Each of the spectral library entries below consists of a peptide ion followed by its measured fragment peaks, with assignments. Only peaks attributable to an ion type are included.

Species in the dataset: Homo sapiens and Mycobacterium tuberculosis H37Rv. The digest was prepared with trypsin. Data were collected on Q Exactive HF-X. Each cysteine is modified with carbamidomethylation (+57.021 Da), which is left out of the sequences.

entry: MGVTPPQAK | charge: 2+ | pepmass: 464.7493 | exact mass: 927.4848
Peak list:
540.315 -> 100 y5
104.053 -> 55 Imm-M
189.069 -> 45 b2
641.363 -> 45 y6
129.102 -> 40 y1-18
797.449 -> 38 y8
443.262 -> 24 y4
201.124 -> 19 y2-17
262.151 -> 19 y5-17^2
288.138 -> 18 b3
258.145 -> 14 int GVT
147.113 -> 11 y1
130.087 -> 11 y1-17
101.071 -> 9 Imm-Q
270.660 -> 8 y5^2
424.219 -> 8 int TPPQ
218.150 -> 8 y2
Est. probability: 99%

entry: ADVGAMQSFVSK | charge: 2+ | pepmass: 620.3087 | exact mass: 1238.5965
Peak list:
954.473 -> 100 y9
129.102 -> 89 y1-18
120.081 -> 63 Imm-F
147.113 -> 55 y1
826.416 -> 43 y7
234.144 -> 42 y2
897.451 -> 37 y8
187.072 -> 34 b2
695.375 -> 31 y6
130.087 -> 30 y1-17
567.314 -> 26 y5
343.162 -> 16 b4
333.214 -> 15 y3
228.135 -> 15 int VGA
159.077 -> 15 a2
101.072 -> 14 Imm-Q
1053.543 -> 11 y10
272.123 -> 10 int DVG
260.107 -> 10 int GAM
Est. probability: 99%